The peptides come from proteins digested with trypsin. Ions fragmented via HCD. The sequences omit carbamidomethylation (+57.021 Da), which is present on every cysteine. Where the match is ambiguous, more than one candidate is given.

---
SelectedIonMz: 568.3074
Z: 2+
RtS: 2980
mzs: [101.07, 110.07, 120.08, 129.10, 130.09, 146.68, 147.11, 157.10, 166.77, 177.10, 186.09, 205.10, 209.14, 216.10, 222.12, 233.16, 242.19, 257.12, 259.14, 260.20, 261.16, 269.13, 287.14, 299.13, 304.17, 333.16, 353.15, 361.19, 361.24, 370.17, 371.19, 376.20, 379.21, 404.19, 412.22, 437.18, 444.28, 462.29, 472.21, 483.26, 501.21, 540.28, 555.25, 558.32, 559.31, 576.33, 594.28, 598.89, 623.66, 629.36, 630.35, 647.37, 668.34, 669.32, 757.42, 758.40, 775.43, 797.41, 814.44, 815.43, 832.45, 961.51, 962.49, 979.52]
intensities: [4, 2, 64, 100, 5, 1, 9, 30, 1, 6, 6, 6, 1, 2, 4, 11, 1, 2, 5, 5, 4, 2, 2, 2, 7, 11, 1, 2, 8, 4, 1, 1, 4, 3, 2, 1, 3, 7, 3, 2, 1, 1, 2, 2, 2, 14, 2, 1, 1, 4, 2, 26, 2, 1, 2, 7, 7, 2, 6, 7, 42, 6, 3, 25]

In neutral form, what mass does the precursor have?
Multiplying (m/z − 1.00728) by 2 gives a neutral mass of 1134.600 Da.

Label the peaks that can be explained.
147.11,y1 +K
260.20,y2 +L
361.24,y3 +T
462.29,y4 +T
576.33,y5 +N
647.37,y6 +A
775.43,y7 +Q
832.45,y8 +G
979.52,y9 +F
157.10,b1 +(carb)-I
304.17,b2 +F
361.19,b3 +G
130.09,y1-NH3
242.19,y2-H2O
444.28,y4-H2O
558.32,y5-H2O
629.36,y6-H2O
630.35,y6-NH3
757.42,y7-H2O
758.40,y7-NH3
379.21,y7-H2O++
814.44,y8-H2O
815.43,y8-NH3
961.51,y9-H2O
962.49,y9-NH3
129.10,a1
559.31,parent-H2O++
177.10,int(FG-CO)
186.09,int(GQ)
205.10,int(FG)
216.10,int(NT)
257.12,int(GQA)
269.13,int(ANT-H2O)
287.14,int(ANT)
333.16,int(FGQ)
404.19,int(FGQA)
101.07,immonium Q
120.08,immonium F

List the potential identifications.
(carb)-IFGQANTTLK
Confidence in the match: 99%
Not ruled out: none

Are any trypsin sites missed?
No.

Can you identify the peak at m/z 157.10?
The peak at m/z 157.10 is b1: the first residue (I), charge 1+.

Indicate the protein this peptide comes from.
Long-chain-fatty-acid--CoA ligase 1 (ACSL1, P33121), residues 377 to 386.

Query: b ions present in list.
b1, b2 and b3.